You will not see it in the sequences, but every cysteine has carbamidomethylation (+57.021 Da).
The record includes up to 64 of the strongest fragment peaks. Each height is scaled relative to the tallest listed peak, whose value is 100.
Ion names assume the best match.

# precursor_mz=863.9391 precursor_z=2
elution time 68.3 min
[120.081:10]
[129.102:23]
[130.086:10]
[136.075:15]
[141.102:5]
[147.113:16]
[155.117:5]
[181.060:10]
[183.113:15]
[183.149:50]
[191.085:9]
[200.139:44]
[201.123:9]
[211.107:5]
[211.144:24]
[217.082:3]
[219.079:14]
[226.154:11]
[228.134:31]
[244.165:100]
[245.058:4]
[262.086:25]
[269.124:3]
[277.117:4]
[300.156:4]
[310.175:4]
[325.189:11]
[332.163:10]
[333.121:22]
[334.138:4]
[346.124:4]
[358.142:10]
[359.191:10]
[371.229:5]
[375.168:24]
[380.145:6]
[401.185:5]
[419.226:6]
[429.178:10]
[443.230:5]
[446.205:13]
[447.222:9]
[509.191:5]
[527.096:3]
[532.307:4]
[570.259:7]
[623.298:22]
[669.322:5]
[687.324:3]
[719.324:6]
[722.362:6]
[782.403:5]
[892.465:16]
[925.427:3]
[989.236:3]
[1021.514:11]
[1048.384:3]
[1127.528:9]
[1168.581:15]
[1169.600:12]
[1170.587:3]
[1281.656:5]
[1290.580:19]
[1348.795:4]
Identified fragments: y2 244.165; a2 200.139; b2 228.134; internal NM[Oxidation] 262.086; b3 375.168; y1-H2O 129.102; internal NM[Oxidation]A 333.121; y5 623.298; y1 147.113; y8 892.465; y10 1168.581; internal VT-H2O 183.113; Y immonium 136.075; internal M[Oxidation]A 219.079; b4 446.205; y2-H2O 226.154; y9 1021.514; b4-NH3 429.178; F immonium 120.081; y1-NH3 130.086; b3-NH3 358.142; y3 359.191; internal M[Oxidation]AL 332.163; internal VT 201.123; internal M[Oxidation]A-CO 191.085; internal LFEG 447.222; y6 722.362; internal TYD 380.145; internal GLVT 371.229; y11 1281.656; b2-NH3 211.107; internal FEG 334.138; internal EGL 300.156; internal FE 277.117
Top hit: INM[Oxidation]ALFEGLVTYDPK
Estimated confidence: 99%
Calculated monoisotopic mass: 1725.8648 Da | Intensity explained: 70% | Bond coverage: 11 of 14 | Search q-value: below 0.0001 | Protein: Solute-binding protein family 5 domain-containing protein (HMPREF9195_01266, A0AA87NS15) | Position in protein: 64-78 | Observed mass: 1725.864 Da | Order taken from the database: I1-N2, G8-L9, T11-Y12

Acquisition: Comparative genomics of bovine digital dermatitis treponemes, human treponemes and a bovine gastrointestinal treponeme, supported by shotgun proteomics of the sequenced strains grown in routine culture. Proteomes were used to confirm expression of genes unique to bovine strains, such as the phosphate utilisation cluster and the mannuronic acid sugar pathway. The sample: material: cell pellet. Peptides were generated by digestion with trypsin. The instrument was Q Exactive.